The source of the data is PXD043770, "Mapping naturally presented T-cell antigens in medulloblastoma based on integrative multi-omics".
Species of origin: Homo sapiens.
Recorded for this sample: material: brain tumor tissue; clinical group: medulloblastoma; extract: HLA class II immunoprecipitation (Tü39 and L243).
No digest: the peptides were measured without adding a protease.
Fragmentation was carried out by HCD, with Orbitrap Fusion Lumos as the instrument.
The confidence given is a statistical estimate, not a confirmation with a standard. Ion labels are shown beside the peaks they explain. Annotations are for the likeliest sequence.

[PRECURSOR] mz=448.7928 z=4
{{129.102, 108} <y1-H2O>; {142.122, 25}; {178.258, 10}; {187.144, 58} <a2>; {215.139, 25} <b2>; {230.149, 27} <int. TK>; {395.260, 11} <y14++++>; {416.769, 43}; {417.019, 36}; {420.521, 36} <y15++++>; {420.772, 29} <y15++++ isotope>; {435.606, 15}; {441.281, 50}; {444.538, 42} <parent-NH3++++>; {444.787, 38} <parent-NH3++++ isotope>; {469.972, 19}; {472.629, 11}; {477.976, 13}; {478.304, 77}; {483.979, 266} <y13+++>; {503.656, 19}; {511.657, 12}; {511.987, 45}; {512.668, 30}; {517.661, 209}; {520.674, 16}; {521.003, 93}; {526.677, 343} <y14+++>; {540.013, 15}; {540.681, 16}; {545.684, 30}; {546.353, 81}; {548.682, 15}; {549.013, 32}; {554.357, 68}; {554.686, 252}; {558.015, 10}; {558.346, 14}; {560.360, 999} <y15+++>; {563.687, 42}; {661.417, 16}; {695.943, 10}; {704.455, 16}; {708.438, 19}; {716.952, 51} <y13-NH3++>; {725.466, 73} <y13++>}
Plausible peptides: {"ITKPAIRRLARRGGVK": "weak"}
Measured neutral mass: 1791.142 Da